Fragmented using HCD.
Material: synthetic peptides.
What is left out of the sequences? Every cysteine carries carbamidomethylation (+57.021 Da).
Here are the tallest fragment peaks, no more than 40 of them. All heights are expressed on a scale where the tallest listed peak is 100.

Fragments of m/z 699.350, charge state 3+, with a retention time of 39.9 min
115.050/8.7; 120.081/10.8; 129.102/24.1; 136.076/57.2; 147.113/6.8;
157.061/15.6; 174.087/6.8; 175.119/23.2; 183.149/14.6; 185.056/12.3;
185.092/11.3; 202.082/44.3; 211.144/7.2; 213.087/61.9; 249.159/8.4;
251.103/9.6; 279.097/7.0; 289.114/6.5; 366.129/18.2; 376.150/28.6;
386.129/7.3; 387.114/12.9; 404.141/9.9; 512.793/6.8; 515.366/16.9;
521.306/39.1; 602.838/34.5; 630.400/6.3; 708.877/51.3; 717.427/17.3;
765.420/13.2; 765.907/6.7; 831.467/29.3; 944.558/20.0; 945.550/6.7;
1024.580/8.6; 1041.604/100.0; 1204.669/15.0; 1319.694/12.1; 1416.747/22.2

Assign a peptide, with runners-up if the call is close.
1. SNSDYLPDYPLNSDLVKR, 0.99

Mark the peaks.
{"136.08": "imm Y", "174.09": "a2", "175.12": "y1", "183.15": "internal LP-CO", "185.06": "b2-NH3", "185.09": "internal PD-CO", "202.08": "b2", "211.14": "internal LP", "213.09": "internal PD", "251.10": "internal DY-CO", "279.10": "internal DY", "289.11": "b3", "366.13": "internal SDY", "376.15": "internal PDY", "386.13": "b4-H2O", "387.11": "b4-NH3", "404.14": "b4", "512.79": "y9-NH3^2", "515.37": "y4", "521.31": "y9^2", "602.84": "y10^2", "630.40": "y5", "708.88": "y12^2", "717.43": "y6", "765.42": "y13^2", "831.47": "y7", "944.56": "y8", "1024.58": "y9-NH3", "1041.60": "y9", "1204.67": "y10", "1319.69": "y11", "1416.75": "y12"}

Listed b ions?
b2, b3 and b4.

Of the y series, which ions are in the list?
y1, y4, y5, y6, y7, y8, y9, y10, y11, y12 and y13.

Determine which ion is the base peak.
m/z 1041.604 corresponds to y9, i.e. the last 9 residues (PLNSDLVKR), charge 1+.

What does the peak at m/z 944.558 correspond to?
That peak, m/z 944.558, is y8: the last 8 residues (LNSDLVKR), charge 1+.